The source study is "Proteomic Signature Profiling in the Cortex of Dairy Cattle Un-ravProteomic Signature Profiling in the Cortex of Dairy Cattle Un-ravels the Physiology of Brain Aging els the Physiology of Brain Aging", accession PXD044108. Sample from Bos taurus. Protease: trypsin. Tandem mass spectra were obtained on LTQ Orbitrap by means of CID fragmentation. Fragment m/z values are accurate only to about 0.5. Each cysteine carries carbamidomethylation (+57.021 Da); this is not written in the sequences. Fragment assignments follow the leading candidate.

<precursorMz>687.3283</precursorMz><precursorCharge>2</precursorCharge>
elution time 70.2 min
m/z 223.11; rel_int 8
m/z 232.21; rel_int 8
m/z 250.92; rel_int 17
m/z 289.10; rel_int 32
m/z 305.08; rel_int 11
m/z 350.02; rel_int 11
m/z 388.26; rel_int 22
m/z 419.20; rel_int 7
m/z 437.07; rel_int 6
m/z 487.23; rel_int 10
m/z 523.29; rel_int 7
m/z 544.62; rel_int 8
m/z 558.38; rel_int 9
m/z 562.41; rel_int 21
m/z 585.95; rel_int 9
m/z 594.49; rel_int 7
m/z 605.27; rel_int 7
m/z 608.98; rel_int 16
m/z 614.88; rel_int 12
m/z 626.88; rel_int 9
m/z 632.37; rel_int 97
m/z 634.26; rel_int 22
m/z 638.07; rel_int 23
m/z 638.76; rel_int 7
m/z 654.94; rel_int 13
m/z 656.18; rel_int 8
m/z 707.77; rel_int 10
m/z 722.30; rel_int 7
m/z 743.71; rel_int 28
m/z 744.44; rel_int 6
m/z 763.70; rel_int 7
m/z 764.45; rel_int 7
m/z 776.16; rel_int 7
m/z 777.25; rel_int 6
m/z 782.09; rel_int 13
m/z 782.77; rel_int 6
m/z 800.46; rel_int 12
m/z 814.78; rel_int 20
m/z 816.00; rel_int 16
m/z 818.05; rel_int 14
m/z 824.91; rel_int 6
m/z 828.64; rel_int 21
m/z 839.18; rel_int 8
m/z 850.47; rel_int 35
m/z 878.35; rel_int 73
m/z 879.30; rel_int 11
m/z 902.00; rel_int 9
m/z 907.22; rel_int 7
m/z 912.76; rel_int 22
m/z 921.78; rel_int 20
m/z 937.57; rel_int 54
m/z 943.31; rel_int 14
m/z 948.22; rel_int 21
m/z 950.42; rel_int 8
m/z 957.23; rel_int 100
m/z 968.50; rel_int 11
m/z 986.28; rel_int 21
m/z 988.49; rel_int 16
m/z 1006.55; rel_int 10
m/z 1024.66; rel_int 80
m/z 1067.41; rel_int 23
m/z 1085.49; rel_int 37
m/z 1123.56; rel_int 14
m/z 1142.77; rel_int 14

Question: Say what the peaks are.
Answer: a2 at 223.11, y2 at 232.21, b2 at 250.92, y3 at 289.10, b3 at 350.02, y4 at 388.26, b4-H2O at 419.20, b4 at 437.07, y5 at 487.23, y11++ at 562.41, y6 at 634.26, b7-H2O at 722.30, y8 at 850.47, y9 at 937.57, b9-H2O at 968.50, b9 at 986.28, y10-H2O at 1006.55, y10 at 1024.66, b10-H2O at 1067.41, b10 at 1085.49, y11 at 1123.56

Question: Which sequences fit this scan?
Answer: SYVSSSEM(ox)VVGGR (90%)

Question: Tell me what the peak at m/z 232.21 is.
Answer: The m/z 232.21 peak is y2, meaning the last 2 residues (GR), charge 1+.

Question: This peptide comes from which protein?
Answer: Glial fibrillary acidic protein (GFAP, Q28115), residues 13 to 25; it is shared, with other genes numbering 1.